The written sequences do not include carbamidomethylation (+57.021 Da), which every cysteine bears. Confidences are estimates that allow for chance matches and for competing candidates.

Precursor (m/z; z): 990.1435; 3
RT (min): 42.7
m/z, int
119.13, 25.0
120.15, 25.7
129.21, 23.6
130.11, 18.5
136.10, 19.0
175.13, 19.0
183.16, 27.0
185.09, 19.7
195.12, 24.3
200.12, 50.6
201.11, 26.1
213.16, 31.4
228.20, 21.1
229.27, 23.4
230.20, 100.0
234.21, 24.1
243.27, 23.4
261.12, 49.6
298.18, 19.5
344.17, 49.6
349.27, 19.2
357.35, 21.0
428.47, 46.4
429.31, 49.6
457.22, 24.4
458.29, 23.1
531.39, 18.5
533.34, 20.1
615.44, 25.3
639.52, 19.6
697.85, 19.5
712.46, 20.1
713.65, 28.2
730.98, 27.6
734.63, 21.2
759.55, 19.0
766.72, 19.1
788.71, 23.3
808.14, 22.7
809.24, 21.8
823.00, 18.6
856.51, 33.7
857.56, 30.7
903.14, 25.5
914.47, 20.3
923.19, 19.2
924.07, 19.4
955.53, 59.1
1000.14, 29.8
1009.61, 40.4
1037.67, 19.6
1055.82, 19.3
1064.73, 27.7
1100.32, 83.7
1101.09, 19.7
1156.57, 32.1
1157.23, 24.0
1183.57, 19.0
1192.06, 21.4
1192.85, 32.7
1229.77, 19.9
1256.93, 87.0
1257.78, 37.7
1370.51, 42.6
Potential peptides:
1. TQNIEAIAEYNFHSGFHPSLSYLDSK (confident)
Chemical formula: C134H194N34O43
Calculated mass: 2967.4039 Da
Backbone bonds with an ion: 13 of 25
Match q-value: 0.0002
From protein: Porin-like protein BU359 (BU359, P57440)
Precursor neutral mass: 2967.409 Da
Peaks accounted for:
* 234.21 = y2 +SK
* 349.27 = y3 +D
* 175.13 = y3²⁺
* 712.46 = y6 +SYL
* 1009.61 = y9 +PSL
* 1000.14 = y17²⁺
* 1064.73 = y18²⁺ +E
* 1100.32 = y19²⁺ +A
* 1156.57 = y20²⁺ +I
* 1192.06 = y21²⁺ +A
* 1256.93 = y22²⁺ +E
* 1370.51 = y24²⁺ +NI
* 230.20 = b2 +TQ
* 344.17 = b3 +N
* 457.22 = b4 +I
* 766.72 = b13²⁺
* 129.21 = y1-H2O
* 213.16 = b2-NH3
* 1229.77 = b11-H2O
* 903.14 = b16-H2O²⁺
* 120.15 = imm(F)
* 136.10 = imm(Y)

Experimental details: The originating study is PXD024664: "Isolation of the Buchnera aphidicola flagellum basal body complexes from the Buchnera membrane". The sample originates from Buchnera aphidicola str. APS (Acyrthosiphon pisum). Recorded for this sample: strain: APS (symbiont of Acyrthosiphon pisum); material: Buchnera cells isolated from pea aphids; host: Acyrthosiphon pisum line LSR1, 4th instar. The protein sample was treated with trypsin for digestion. Instrument of acquisition: Orbitrap Fusion. The fragment scans are low resolution (about ±0.5 m/z).